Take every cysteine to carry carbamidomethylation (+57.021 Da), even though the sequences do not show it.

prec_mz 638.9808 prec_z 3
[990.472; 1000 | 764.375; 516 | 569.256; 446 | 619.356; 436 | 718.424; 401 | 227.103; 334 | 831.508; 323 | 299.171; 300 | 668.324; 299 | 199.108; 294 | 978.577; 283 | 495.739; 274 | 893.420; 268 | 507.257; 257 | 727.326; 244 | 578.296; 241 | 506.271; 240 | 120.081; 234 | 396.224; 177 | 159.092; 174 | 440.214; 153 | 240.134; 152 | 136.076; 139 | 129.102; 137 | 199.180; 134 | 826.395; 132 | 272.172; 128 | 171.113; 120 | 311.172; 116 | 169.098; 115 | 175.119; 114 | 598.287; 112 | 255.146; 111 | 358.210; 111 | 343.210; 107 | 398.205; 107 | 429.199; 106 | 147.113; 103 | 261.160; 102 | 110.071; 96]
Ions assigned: 147.113 (y_1 +K), 507.257 (y_4 +SCL), 578.296 (y_5 +A), 764.375 (y_6 +W), 893.420 (y_7 +E), 990.472 (y_8 +P), 495.739 (y_8++), 398.205 (b_5), 598.287 (b_7 +AE), 727.326 (b_8 +E), 826.395 (b_9 +V), 129.102 (y_1-H2O), 240.134 (int. PAA), 311.172 (int. PAAA), 429.199 (int. AEEV), 440.214 (int. PAAAE), 569.256 (int. PAAAEE), 159.092 (imm W)
Interpretation: ASPAAAEEVVPEWASCLK
Probability correct: 0.99
Modified residues: only the fixed ones
Molecular formula: C84H131N21O28S
Monoisotopic mass: 1913.9193 Da
Cleavages seen: 10 of 17
Species: Homo sapiens
Observed mass: 1913.921 Da

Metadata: Source organism: Homo sapiens. Sample conditions: clinical group: histologically normal; time: adult; material: frontal cortex; extract: basic reversed-phase peptide fractionation; method: basic reversed-phase fractionation, LTQ Orbitrap Elite; fraction: 07. Protein cleavage by trypsin. MS2 fragmentation method: HCD.